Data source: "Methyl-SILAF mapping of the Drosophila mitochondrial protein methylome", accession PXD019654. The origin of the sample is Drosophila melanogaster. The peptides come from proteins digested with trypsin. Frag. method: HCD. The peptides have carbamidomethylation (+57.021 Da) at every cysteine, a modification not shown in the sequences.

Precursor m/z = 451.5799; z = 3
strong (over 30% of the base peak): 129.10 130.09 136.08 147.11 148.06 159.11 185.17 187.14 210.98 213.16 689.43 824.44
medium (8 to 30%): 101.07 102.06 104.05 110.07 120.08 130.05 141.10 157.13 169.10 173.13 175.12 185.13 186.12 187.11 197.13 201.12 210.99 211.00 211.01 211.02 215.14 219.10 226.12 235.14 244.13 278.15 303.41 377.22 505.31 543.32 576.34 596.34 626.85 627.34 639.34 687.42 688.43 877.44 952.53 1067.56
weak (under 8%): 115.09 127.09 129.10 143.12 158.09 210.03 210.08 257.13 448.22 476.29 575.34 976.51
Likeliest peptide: VSVDKGYQVVMK (very strong, 99%)
Molecular formula: C60H101N15O18S
Calculated mass: 1351.7170 Da
Precursor error: +0.7 ppm
Matched intensity: 37%
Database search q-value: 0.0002
Protein: Trifunctional enzyme subunit alpha, mitochondrial (Mtpalpha, Q9V397)
Residues: 391-402
Peptide ends: one end was not made by the enzyme
Assigned peaks: 101.07 is immonium Q, 104.05 is immonium M, 129.10 is y1-H2O+, 130.09 is y1-NH3+, 136.08 is immonium Y, 147.11 is y1+, 159.11 is a2+, 169.10 is b2-H2O+, 187.11 is b2+, 278.15 is y2+, 377.22 is y3+, 448.22 is internal GYQV, 476.29 is y4+, 627.34 is y11++, 824.44 is y7+, 877.44 is b8+, 952.53 is y8+, 976.51 is b9+, 1067.56 is y9+